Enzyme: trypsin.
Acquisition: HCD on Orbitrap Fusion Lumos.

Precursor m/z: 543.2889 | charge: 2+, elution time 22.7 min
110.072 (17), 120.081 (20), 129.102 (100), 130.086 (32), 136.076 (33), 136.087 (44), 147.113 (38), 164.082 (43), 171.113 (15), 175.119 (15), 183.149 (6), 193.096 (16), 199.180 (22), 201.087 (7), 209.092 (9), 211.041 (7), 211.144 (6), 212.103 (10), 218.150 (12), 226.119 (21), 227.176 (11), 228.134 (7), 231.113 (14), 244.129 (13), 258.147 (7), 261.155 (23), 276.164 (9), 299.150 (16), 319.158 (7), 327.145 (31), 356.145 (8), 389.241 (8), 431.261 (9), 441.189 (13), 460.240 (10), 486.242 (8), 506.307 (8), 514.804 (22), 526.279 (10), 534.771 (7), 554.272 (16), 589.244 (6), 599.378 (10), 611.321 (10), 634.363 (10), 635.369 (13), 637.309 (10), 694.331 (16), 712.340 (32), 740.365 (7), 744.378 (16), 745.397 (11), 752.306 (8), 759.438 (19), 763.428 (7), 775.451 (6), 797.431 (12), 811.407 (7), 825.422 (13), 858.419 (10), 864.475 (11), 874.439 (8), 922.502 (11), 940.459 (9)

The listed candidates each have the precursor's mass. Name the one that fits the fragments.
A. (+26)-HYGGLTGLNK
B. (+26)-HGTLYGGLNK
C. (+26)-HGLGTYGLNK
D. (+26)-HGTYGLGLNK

It is A, (+26)-HYGGLTGLNK. b and y ions matched: 11 for A, 7 for B, 7 for C and 7 for D.

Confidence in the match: strong
Identified fragments:
imm. H	110.072
y1-H2O	129.102
y1-NH3	130.086
imm. Y	136.076
a1	136.087
y1	147.113
b1	164.082
int GL	171.113
int LN	228.134
y2-NH3	244.129
y5-NH3²⁺	258.147
y2	261.155
a2	299.150
b6-H2O²⁺	319.158
b2	327.145
y4	431.261
b4	441.189
a5	526.279
prec-NH3²⁺	534.771
b5	554.272
b6-H2O	637.309
b7-H2O	694.331
b7	712.340
y8	759.438
a8	797.431
b8	825.422
y9	922.502